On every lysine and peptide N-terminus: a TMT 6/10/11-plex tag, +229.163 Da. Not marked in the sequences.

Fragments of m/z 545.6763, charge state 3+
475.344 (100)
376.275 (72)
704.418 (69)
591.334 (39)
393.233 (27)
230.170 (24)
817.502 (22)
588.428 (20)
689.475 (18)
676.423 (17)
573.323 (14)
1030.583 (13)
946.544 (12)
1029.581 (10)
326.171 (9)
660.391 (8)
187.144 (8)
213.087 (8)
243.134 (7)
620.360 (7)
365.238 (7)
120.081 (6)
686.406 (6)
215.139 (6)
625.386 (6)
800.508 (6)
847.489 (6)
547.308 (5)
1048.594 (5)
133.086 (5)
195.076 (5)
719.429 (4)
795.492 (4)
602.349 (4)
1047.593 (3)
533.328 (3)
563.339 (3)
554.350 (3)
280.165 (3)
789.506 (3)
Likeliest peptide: YPTILETLVK (very high, 99%)
PTMs: only the fixed ones | Monoisotopic mass: 1634.0060 Da | Mass error: +0.6 ppm | Cleavages seen: 8 of 9 | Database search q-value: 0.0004 | Source protein: Mitochondrial coenzyme A transporter SLC25A42 (DPCoAC, Q9VDL7) | Location: 305-314 | Taxon: Drosophila melanogaster | Observed mass: 1634.007 Da | Stretches of unproven order: P2-T3
Interpreted peaks: y1 (376.275) | y2 (475.344) | y3 (588.428) | y4 (689.475) | b1 (393.233) | b3 (591.334) | b4 (704.418) | b5 (817.502) | b6 (946.544) | b7 (1047.593) | y5-18 (800.508) | b3-18 (573.323) | b4-18 (686.406) | b7-18 (1029.581) | a1 (365.238) | a3 (563.339) | a4 (676.423) | a5 (789.506) | int. TI-28 (187.144) | int. TI (215.139) | int. LE (243.134) | intact tag (230.170)

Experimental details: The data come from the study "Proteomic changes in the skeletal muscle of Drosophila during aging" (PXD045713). The biological material was derived from Drosophila melanogaster. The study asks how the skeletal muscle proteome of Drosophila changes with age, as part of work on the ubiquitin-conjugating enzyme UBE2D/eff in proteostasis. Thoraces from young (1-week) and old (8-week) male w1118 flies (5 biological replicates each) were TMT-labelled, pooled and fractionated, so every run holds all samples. Experimental condition: run type: fraction series; strain: w1118; material: thorax (skeletal muscle), male; mixed conditions: age 1 week and 8 weeks; fraction: 11. Proteins were digested with trypsin. Fragmentation: HCD; instrument: Orbitrap Fusion.